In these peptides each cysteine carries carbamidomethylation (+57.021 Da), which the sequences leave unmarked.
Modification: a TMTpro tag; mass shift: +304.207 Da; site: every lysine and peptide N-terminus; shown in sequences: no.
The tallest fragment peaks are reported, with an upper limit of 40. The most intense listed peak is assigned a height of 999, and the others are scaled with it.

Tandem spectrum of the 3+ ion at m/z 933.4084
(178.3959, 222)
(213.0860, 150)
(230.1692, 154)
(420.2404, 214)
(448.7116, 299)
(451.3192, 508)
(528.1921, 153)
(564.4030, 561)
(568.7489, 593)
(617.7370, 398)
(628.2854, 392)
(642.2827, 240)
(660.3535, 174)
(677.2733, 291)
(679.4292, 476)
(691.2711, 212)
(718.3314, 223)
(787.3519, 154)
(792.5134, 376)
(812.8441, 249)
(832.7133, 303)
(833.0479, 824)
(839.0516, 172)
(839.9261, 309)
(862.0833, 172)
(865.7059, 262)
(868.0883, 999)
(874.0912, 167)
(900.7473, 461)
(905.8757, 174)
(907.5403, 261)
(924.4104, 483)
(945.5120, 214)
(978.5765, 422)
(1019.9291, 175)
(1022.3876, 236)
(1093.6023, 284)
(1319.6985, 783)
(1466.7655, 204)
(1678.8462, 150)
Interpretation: DGS(+79.97)GDS(+79.97)HPDFPEDADIDLK, very strong
Mods: phosphorylation on S3 and phosphorylation on S6
Elemental formula: C101[13C]14H176N24[15N]4O48P2
Monoisotopic mass: 2797.2018 Da
Error: +0.6 ppm
Intensity explained: 50%
Cleavages seen: 11 of 18
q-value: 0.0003
Source protein: Peptidyl-prolyl cis-trans isomerase D (PPID, Q08752)
Protein positions: 196-214
Precursor neutral mass: 2797.203 Da
Residues whose order the peaks leave open: G2-H7, P8-D9, P11-E12
Matched peaks: 213.0860: internal PD | 420.2404: b1 | 451.3192: y1 | 528.1921: internal PEDAD | 564.4030: y2 | 617.7370: b9-H3PO4(2+) | 660.3535: y9(2+) | 679.4292: y3 | 691.2711: b10-H3PO4(2+) | 718.3314: b5-H3PO4 | 792.5134: y4 | 839.9261: y12(2+) | 900.7473: precursor-H3PO4(3+) | 907.5403: y5 | 978.5765: y6 | 1022.3876: b7-H3PO4 | 1093.6023: y7 | 1319.6985: y9 | 1466.7655: y10 | 1678.8462: y12

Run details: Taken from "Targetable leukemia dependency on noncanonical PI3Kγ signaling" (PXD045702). Sample species: Homo sapiens. Sample details: extract: phosphopeptide enrichment (Fe-NTA). The peptides come from proteins digested with trypsin. Fragment spectra were generated by HCD and measured on Orbitrap Fusion Lumos.